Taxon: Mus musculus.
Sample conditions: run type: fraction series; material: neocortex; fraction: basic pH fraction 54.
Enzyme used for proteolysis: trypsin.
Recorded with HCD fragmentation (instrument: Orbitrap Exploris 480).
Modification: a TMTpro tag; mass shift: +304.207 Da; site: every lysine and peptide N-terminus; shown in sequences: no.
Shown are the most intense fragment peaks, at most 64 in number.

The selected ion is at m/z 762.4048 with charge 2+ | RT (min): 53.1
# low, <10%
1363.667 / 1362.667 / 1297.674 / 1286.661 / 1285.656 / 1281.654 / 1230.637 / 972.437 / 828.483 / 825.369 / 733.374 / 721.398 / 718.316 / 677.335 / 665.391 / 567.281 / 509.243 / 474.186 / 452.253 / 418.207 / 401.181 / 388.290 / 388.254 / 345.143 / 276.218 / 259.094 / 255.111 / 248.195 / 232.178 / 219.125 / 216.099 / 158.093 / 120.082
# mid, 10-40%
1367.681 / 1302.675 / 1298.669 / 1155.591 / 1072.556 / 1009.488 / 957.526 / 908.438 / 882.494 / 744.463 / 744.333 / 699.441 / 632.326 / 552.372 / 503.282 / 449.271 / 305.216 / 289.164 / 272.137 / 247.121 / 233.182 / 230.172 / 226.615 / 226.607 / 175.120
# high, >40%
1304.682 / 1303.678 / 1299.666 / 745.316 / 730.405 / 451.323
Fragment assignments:
| m/z | ion |
|---|---|
| 120.08 | F immonium |
| 305.22 | cleaved tag |
| 451.32 | y1 |
| 452.25 | b1 |
| 503.28 | b2-CH4SO |
| 552.37 | y2 |
| 567.28 | b2 |
| 632.33 | b3-CH4SO |
| 699.44 | y3 |
| 730.41 | prec-CH4SO++ |
| 825.37 | b4 |
| 828.48 | y4 |
| 908.44 | b5-CH4SO |
| 957.53 | y5 |
| 972.44 | b5 |
| 1009.49 | b6-CH4SO |
| 1072.56 | y6 |
Top hit: M(+15.99)DEEFTK
Confidence in the match: confident
Modifications: oxidation on M1 | Formula: C54[13C]14H108N10[15N]4O22S | Calculated mass: 1522.7834 Da | Share of listed intensity explained: 31% | Bonds covered: 6 of 6 | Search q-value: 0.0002 | Measured neutral mass: 1522.795 Da | Order not shown by the fragments: none